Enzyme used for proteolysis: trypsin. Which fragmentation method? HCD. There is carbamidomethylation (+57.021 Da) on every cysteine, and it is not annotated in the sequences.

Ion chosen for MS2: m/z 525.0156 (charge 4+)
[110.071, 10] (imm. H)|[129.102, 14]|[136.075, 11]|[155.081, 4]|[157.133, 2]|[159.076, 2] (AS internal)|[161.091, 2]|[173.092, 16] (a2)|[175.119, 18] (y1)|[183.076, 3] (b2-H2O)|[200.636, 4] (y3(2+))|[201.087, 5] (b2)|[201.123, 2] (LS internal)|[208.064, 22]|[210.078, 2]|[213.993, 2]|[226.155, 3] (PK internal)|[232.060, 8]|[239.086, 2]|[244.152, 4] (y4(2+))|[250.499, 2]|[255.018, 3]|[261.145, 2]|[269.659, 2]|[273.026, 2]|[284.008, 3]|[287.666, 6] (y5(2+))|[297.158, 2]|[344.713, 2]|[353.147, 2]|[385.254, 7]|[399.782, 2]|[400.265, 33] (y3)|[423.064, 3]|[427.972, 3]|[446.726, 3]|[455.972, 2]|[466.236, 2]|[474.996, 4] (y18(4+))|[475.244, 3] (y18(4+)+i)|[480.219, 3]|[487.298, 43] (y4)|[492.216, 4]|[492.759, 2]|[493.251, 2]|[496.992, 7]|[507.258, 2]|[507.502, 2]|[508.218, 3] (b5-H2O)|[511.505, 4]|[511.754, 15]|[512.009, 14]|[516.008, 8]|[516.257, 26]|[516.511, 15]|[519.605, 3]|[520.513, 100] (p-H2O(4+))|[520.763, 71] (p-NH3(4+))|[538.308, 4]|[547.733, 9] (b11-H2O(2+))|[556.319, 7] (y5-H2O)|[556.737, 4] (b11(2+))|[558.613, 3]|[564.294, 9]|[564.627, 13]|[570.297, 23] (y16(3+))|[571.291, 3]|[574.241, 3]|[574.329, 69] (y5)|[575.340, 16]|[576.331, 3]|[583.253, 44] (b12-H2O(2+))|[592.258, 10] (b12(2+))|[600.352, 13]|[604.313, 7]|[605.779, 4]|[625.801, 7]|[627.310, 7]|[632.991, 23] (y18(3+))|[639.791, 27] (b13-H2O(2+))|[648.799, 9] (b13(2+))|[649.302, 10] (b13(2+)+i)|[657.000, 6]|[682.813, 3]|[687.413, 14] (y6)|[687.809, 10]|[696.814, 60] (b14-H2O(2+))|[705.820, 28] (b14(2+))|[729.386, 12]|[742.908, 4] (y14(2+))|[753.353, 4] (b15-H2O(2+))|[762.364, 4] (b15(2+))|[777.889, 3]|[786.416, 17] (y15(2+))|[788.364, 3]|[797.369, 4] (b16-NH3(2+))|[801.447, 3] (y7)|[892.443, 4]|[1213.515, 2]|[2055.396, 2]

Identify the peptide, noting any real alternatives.
1. EASTHSGNRGDALNLSSPKR (confidence 0.99)